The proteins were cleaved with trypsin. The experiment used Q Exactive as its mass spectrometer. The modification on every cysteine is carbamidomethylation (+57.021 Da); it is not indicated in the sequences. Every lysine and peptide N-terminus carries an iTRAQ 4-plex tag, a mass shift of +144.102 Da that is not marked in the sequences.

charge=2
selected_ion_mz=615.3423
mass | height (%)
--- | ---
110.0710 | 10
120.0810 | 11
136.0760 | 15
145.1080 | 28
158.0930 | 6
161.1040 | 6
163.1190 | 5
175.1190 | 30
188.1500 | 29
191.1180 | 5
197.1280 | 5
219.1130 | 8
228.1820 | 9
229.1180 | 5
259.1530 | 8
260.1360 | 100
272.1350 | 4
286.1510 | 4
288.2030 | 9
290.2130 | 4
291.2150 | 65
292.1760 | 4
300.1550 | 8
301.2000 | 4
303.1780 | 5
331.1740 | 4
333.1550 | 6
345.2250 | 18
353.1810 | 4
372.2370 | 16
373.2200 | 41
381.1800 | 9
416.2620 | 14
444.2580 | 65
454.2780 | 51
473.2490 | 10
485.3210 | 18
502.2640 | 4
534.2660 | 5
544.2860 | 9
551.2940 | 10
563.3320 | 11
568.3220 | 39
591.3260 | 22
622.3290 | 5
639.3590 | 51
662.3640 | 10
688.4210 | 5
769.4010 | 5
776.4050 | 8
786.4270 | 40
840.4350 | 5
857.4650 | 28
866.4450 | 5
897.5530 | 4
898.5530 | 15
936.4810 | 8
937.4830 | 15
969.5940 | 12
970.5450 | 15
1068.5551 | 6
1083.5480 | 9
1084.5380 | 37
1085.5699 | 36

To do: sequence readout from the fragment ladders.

Taking the precursor at m/z 615.3423 with its charge of 2+, we get a neutral mass of 1228.670 Da.

y series, read from the C-terminus, beginning at water plus a proton (19.018):
y1 291.2150: +272.1972 = K(+144.10)
y2 454.2780: +163.0630 = Y
y3 568.3220: +114.0440 = N
y4 639.3590: +71.0370 = A
y5 786.4270: +147.0680 = F
y6 857.4650: +71.0380 = A
y7 970.5450: +113.0800 = L/I
Between the last y ion and the whole peptide (MH+): 259.13 = D with the terminal +144.10

The b-ion series, read from the N-terminus, with a start of 1.007 (one proton):
b1 260.1360: +259.1287 = D with the terminal +144.10
b2 373.2200: +113.0840 = L/I
b3 444.2580: +71.0380 = A
b4 591.3260: +147.0680 = F
b5 662.3640: +71.0380 = A
b6 776.4050: +114.0410 = N
Between the last b ion and the whole peptide (MH+ - H2O): 435.26 = maybe K(+144.10) + Y; order not shown

Peptide matched to the spectrum: DLAFANYK, computed mass 1228.670 Da. These steps cannot tell L from I.

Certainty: firm
Fragment assignments:
y1 +K: 291.2150
y2 +Y: 454.2780
y3 +N: 568.3220
y4 +A: 639.3590
y5 +F: 786.4270
y6 +A: 857.4650
y7 +L: 970.5450
b1 +D: 260.1360
b2 +L: 373.2200
b3 +A: 444.2580
b4 +F: 591.3260
b5 +A: 662.3640
b6 +N: 776.4050
y3-NH3: 551.2940
y4-NH3: 622.3290
y5-NH3: 769.4010
y6-NH3: 840.4350
a2: 345.2250
a3: 416.2620
a4: 563.3320
AF-CO internal: 191.1180
AF internal: 219.1130
FAN internal: 333.1550
imm F: 120.0810
imm Y: 136.0760
intact tag: 145.1080